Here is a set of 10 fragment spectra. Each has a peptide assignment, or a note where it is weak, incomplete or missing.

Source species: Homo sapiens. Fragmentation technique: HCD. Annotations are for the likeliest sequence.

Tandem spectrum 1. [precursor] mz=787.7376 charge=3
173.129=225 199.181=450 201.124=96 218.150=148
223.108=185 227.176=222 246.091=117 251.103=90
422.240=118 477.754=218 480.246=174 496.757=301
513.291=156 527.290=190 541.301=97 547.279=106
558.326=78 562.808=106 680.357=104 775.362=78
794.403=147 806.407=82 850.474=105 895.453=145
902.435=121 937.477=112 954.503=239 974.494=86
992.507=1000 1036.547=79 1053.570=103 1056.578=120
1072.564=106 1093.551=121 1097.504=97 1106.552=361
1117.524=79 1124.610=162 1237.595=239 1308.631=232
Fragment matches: y2 at 218.150 | y4 at 480.246 | y6 at 680.357 | y7 at 794.403 | y8 at 895.453 | y9 at 992.507 | y9++ at 496.757 | y10 at 1106.552 | y11 at 1237.595 | y12 at 1308.631 | b9 at 954.503 | b9++ at 477.754 | b10 at 1053.570 | b10++ at 527.290 | b11 at 1124.610 | b11++ at 562.808 | y2-NH3 at 201.124 | y9-H2O at 974.494 | b9-NH3 at 937.477 | b10-NH3 at 1036.547 | int(MN) at 246.091
Sequence: [Carbamyl]-LIGDAAKNQVAMNPTNTVFDAK - 80% or LIGDAAK[Carbamyl]NQVAMNPTNTVFDAK - 10%
From protein: Heat shock cognate 71 kDa protein (HSPA8, P11142) | Residues: 50-71 | Observed mass: 2360.191 Da

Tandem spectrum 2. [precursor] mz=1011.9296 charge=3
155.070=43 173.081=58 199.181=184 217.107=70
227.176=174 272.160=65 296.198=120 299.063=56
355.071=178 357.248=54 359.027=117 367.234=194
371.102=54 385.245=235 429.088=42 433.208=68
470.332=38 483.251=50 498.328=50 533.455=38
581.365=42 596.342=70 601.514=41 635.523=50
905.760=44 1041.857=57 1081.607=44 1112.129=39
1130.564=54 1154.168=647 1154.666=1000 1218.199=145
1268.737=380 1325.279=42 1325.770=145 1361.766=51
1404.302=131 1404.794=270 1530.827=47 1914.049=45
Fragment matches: y13 at 1530.827 | y21++ at 1154.168 | y22++ at 1218.199 | y23++ at 1268.737 | y24++ at 1325.279 | y26++ at 1404.302 | b2 at 227.176 | b4 at 385.245 | b5 at 498.328 | b3-H2O at 296.198 | b4-H2O at 367.234 | b6-H2O at 581.365 | a2 at 199.181 | a4 at 357.248 | a5 at 470.332 | int(LSA) at 272.160 | y21++ iso1 at 1154.666 | y26++ iso1 at 1404.794
Sequence: ILSAITQPVVVVAIVGLYRTGKSYLMNK - 60% or something else - 40%
Observed mass: 3032.767 Da

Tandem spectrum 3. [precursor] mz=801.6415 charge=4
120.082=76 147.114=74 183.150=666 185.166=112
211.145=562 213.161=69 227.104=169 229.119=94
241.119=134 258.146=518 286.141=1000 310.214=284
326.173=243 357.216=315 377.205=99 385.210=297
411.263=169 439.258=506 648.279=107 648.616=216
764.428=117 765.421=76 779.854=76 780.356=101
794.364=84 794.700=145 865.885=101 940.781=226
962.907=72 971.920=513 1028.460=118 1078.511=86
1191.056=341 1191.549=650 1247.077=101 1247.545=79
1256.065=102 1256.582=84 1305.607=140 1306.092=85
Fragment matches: y1 at 147.114 | y3 at 377.205 | y12++ at 779.854 | y14++ at 865.885 | y16++ at 971.920 | y16+++ at 648.279 | y17++ at 1028.460 | y20++ at 1191.056 | y20+++ at 794.364 | b3 at 286.141 | b4 at 385.210 | y16-H2O++ at 962.907 | a3 at 258.146 | a4 at 357.216 | int(LVP) at 310.214 | int(VEP) at 326.173 | int(PIVE) at 439.258 | y16+++ iso1 at 648.616 | y12++ iso1 at 780.356 | y20+++ iso1 at 794.700 | y20++ iso1 at 1191.549
Sequence: N[Deamidated]GLVPIVEPEVIPDGDHDLEHC[Carbamidomethyl]QYVTEK - 90%
From protein: Fructose-bisphosphate aldolase B (ALDOB, P05062) | Residues: 181-208 | Observed mass: 3202.537 Da

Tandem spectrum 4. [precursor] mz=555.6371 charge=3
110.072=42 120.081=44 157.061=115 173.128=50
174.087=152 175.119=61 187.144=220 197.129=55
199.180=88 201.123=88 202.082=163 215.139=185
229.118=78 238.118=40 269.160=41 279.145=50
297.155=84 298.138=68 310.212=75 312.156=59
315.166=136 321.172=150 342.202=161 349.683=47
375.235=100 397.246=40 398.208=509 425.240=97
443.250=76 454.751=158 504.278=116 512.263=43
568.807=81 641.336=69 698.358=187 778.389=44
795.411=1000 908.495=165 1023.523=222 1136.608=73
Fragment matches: y1 at 175.119 | y3 at 375.235 | y4 at 504.278 | y5 at 641.336 | y5++ at 321.172 | y6 at 698.358 | y6++ at 349.683 | y7 at 795.411 | y7++ at 398.208 | y8 at 908.495 | y8++ at 454.751 | y9 at 1023.523 | y9++ at 512.263 | y10 at 1136.608 | y10++ at 568.807 | b2 at 202.082 | b3 at 315.166 | y7-NH3 at 778.389 | b3-H2O at 297.155 | b3-NH3 at 298.138 | a2 at 174.087 | int(SL-CO) at 173.128 | int(LT-CO) at 187.144 | int(LT-H2O) at 197.129 | int(SL) at 201.123 | int(LT) at 215.139 | int(ID) at 229.118 | int(LID) at 342.202 | int(TLID) at 443.250 | imm. H at 110.072
Sequence: NSLTLIDLPGHESLR - 99%
From protein: Signal recognition particle receptor subunit beta (SRPRB, Q9Y5M8) | Residues: 111-125 | Observed mass: 1663.889 Da

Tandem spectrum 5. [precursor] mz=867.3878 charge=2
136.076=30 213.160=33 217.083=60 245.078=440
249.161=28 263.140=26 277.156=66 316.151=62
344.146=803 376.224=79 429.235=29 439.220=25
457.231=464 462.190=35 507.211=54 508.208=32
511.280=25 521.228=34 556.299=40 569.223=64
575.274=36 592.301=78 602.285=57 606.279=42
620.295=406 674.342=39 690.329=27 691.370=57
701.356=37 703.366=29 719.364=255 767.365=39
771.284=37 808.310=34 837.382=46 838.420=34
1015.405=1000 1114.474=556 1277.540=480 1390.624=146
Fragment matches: b2 at 245.078 | b3 at 344.146 | b4 at 457.231 | b5 at 620.295 | b6 at 719.364 | b4-H2O at 439.220 | b5-H2O at 602.285 | b6-H2O at 701.356 | a2 at 217.083 | a3 at 316.151 | a4 at 429.235 | a5 at 592.301 | a6 at 691.370 | int(VL) at 213.160 | int(LY-CO) at 249.161 | int(YV) at 263.140 | int(LY) at 277.156 | int(VLY) at 376.224 | imm. Y at 136.076
Sequence: DEVLYVFPSDFC[Carbamidomethyl]RS - 85% or something else - 15%
From protein: Lysosome membrane protein 2 (SCARB2, Q14108) | Residues: 263-276 | Observed mass: 1732.761 Da

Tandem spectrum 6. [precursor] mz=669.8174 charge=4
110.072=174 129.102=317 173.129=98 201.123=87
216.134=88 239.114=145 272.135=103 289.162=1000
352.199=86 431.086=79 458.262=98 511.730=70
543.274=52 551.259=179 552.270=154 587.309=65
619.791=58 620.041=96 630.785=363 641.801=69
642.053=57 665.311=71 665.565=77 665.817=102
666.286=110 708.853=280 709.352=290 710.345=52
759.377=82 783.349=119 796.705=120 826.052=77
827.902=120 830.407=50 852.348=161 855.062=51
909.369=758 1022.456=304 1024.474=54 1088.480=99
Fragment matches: y2 at 289.162 | y4 at 551.259 | y5 at 666.286 | y7 at 852.348 | y8 at 909.369 | y9 at 1022.456 | y9++ at 511.730 | y11++ at 630.785 | b11++ at 587.309 | b14++ at 708.853 | b15++ at 759.377 | b16++ at 827.902 | b16+++ at 552.270 | b23+++ at 796.705 | y2-NH3 at 272.135 | p-H2O++++ at 665.311 | p-NH3++++ at 665.565 | int(TH) at 239.114 | int(THL) at 352.199 | imm. H at 110.072 | p-NH3++++ iso1 at 665.817 | b14++ iso1 at 709.352
Sequence: [Acetyl]-IDAGVFEVKATAGDTHLGGEDFDNR - 90%
Observed mass: 2675.240 Da

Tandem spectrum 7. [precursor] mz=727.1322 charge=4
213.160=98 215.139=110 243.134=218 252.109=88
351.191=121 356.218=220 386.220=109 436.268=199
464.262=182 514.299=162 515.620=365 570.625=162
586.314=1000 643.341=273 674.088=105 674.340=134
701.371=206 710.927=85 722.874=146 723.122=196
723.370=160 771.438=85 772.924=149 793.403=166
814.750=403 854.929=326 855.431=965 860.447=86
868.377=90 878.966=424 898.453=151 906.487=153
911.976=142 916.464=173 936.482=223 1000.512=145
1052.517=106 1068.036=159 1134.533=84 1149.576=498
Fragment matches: y4 at 514.299 | y5 at 643.341 | y6 at 771.438 | y6++ at 386.220 | y12++ at 772.924 | y12+++ at 515.620 | y14++ at 878.966 | y14+++ at 586.314 | y15++ at 936.482 | y16++ at 1000.512 | y20+++ at 814.750 | y22+++ at 898.453 | y22++++ at 674.088 | b2 at 213.160 | b4 at 464.262 | b7 at 793.403 | b8 at 906.487 | b10 at 1149.576 | b18++ at 1068.036 | a4 at 436.268 | p-NH3++++ at 722.874 | int(LE-CO) at 215.139 | int(LE) at 243.134 | int(NH) at 252.109 | y22++++ iso1 at 674.340 | p-NH3++++ iso1 at 723.122 | p-NH3++++ iso2 at 723.370
Sequence: IVNHPTMLQDPDVREFLEKEELPR - 90%
From protein: Sorting nexin-1 (SNX1, Q13596) | Residues: 249-272 | Observed mass: 2904.500 Da

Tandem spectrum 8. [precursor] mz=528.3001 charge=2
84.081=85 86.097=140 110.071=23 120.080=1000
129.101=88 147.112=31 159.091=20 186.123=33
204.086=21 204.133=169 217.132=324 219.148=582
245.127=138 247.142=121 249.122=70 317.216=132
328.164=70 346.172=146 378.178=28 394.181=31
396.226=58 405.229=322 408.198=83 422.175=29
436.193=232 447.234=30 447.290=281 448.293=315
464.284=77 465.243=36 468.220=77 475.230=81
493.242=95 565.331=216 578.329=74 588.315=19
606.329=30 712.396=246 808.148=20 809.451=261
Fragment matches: y1 at 147.112 | y2 at 204.133 | y3 at 317.216 | y4 at 464.284 | y5 at 565.331 | y6 at 712.396 | y7 at 809.451 | y7++ at 405.229 | b2 at 247.142 | y1-H2O at 129.101 | y2-H2O at 186.123 | y7-H2O++ at 396.226 | a2 at 219.148 | int(FP-CO) at 217.132 | int(FP) at 245.127 | int(FT) at 249.122 | int(PFT-H2O) at 328.164 | int(PFT) at 346.172 | int(FPFT) at 493.242 | int(PFTFL) at 606.329 | imm. K-NH3 at 84.081 | imm. L/I at 86.097 | imm. F at 120.080
Sequence: VFPFTFLGK - 99%
From protein: Matrix metalloproteinase-9 (MMP9, P14780) | Residues: 348-356 | Observed mass: 1054.586 Da

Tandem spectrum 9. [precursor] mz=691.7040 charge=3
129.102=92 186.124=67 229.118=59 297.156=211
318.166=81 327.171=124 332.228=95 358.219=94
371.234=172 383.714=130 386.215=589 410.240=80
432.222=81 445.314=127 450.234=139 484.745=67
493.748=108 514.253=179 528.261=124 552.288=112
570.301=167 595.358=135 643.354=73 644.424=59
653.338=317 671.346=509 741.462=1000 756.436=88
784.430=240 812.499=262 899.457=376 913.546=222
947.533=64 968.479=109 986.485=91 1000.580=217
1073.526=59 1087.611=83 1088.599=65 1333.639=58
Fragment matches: y3 at 332.228 | y4 at 445.314 | y7 at 741.462 | y7++ at 371.234 | y8 at 812.499 | y9 at 913.546 | y10 at 1000.580 | y11 at 1087.611 | b4 at 386.215 | b6 at 570.301 | b7 at 671.346 | b8 at 784.430 | b9 at 899.457 | b9++ at 450.234 | b10 at 986.485 | b10++ at 493.748 | b11 at 1073.526 | y1-H2O at 129.102 | b6-H2O at 552.288 | b7-H2O at 653.338 | b7-H2O++ at 327.171 | b8-H2O++ at 383.714 | b10-H2O at 968.479 | b10-H2O++ at 484.745 | b11-H2O++ at 528.261 | a4 at 358.219 | a7 at 643.354 | a8 at 756.436 | int(GK) at 186.124 | int(LD) at 229.118 | int(PAQ) at 297.156 | int(PAQL) at 410.240 | int(PSTLD) at 514.253 | int(PAQLGK) at 595.358
Sequence: RSAAPSTLDSSSTAPAQLGKK - 99%
From protein: Signal recognition particle receptor subunit beta (SRPRB, Q9Y5M8) | Residues: 208-228 | Observed mass: 2072.090 Da

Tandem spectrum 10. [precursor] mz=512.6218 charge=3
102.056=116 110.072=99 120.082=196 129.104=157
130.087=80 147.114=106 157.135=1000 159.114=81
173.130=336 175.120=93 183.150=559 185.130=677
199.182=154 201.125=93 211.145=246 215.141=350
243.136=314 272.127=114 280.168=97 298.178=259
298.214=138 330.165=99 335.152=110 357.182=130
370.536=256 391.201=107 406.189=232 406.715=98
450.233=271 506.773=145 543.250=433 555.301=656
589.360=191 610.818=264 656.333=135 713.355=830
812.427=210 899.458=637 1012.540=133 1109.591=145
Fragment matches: y1 at 175.120 | y2 at 335.152 | y3 at 406.189 | y4 at 543.250 | y4++ at 272.127 | y5 at 656.333 | y6 at 713.355 | y6++ at 357.182 | y7 at 812.427 | y7++ at 406.715 | y8 at 899.458 | y8++ at 450.233 | y9 at 1012.540 | y9++ at 506.773 | y10 at 1109.591 | y10++ at 555.301 | b2 at 185.130 | b3 at 298.214 | y11-H2O++ at 610.818 | a2 at 157.135 | int(LS-CO) at 173.130 | int(PL-CO) at 183.150 | int(LS) at 201.125 | int(PL) at 211.145 | int(IE-CO) at 215.141 | int(IE) at 243.136 | int(PLS-H2O) at 280.168 | int(PLS) at 298.178 | imm. E at 102.056 | imm. H at 110.072
Sequence: ALIEPLSVGIHAC[Carbamidomethyl]R - 99%
From protein: Sorbitol dehydrogenase (SORD, Q00796) | Residues: 153-166 | Observed mass: 1534.844 Da